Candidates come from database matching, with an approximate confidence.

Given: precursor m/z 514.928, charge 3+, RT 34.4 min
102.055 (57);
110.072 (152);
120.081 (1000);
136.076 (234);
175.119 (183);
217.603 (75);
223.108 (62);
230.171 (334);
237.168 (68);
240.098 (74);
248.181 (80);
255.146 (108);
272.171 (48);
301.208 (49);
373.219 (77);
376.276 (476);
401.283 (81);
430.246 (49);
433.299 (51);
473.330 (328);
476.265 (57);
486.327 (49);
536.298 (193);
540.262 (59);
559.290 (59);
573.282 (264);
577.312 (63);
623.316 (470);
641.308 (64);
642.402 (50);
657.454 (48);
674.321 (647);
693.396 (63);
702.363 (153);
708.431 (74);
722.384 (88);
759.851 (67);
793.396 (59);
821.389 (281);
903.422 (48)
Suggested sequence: [+229.1629]-AEEDFVSYTPR (99%)
PTMs: a TMT 6/10/11-plex tag on the N-terminus; Monoisotopic mass: 1541.7565 Da; Share of listed intensity explained: 58%; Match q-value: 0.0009
Annotated peaks:
imm. E	102.055
imm. F	120.081
imm. Y	136.076
y1	175.119
whole tag	230.171
y2-NH3	255.146
y2	272.171
b1	301.208
y3	373.219
b2	430.246
b3	559.290
y5	623.316
b4	674.321
y6	722.384
a5	793.396
b5	821.389

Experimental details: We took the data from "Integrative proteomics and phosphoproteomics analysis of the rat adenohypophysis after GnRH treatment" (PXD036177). Source organism: Rattus norvegicus. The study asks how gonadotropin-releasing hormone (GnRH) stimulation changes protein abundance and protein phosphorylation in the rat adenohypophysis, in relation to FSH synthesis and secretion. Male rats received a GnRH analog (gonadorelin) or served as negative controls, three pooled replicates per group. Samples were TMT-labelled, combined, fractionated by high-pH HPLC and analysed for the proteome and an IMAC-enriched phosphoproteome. The sample: material: adenohypophysis; multiplexed conditions: negative control and GnRH (gonadorelin) treated. Cleavage enzyme: trypsin. Recorded with HCD fragmentation (instrument: Q Exactive HF).